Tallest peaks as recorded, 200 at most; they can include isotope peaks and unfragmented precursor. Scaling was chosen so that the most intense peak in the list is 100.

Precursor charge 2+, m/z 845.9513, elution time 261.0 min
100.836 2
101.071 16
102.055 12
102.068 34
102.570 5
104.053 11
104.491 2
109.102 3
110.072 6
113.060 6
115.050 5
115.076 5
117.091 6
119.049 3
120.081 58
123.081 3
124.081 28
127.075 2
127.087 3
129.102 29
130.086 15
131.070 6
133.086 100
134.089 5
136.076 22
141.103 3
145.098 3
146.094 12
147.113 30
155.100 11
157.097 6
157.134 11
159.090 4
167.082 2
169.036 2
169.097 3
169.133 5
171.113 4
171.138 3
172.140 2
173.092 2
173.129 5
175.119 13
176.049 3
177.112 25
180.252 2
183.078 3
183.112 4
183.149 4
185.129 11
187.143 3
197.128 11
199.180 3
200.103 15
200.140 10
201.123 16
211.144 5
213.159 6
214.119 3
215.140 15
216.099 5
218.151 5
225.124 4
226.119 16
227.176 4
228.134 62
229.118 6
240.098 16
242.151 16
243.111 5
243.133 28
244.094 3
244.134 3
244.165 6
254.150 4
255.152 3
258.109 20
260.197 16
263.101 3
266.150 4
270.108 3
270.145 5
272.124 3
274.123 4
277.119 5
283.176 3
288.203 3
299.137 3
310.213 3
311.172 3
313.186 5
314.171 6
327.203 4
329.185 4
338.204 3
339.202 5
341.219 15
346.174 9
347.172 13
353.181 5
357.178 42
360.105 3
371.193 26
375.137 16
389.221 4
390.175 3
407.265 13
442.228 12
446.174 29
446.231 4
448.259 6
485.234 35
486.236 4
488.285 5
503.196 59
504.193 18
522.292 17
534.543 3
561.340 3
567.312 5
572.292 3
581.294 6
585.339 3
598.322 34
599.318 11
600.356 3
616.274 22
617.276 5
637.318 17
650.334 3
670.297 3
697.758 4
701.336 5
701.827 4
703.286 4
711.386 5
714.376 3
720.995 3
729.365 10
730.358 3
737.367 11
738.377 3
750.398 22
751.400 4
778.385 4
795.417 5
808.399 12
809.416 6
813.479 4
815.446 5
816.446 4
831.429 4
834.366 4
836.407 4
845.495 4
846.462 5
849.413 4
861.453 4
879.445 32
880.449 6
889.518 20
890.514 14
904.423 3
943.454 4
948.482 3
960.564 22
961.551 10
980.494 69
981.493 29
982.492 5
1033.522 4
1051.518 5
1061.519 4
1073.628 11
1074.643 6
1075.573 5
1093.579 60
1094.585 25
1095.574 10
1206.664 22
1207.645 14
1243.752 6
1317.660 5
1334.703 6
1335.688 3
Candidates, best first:
- (+43.01)-ALEQLLTELDDFLK (secure)
Modified residues: carbamylation on the N-terminus
Matched intensity: 38%
Backbone bonds with an ion: 13 of 13
From protein: Actin filament-associated protein 1-like 2 (AFAP1L2, Q8N4X5)
Measured neutral mass: 1689.888 Da
Residues the ladder does not order: none
Identified fragments: 101.07 -> immonium Q, 102.06 -> immonium E, 115.05 -> b1, 120.08 -> immonium F, 129.10 -> y1-H2O, 130.09 -> y1-NH3, 147.11 -> y1, 200.14 -> a2, 228.13 -> b2, 260.20 -> y2, 329.19 -> a3, 353.18 -> internal LEQ-H2O, 357.18 -> b3, 371.19 -> internal LEQ, 407.27 -> y3, 485.23 -> b4, 486.24 -> b4 iso1, 522.29 -> y4, 581.29 -> b5-NH3, 598.32 -> b5, 637.32 -> y5, 750.40 -> y6, 751.40 -> y6 iso1, 795.42 -> b7-NH3, 879.45 -> y7, 880.45 -> y7 iso1, 980.49 -> y8, 981.49 -> y8 iso1, 982.49 -> y8 iso2, 1075.57 -> y9-H2O, 1093.58 -> y9, 1094.59 -> y9 iso1, 1206.66 -> y10

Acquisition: The sample was prepared from Homo sapiens. Recorded for this sample: material: cell line; strain: KURAMOCHI. Enzyme: trypsin. Peptide fragmentation: HCD.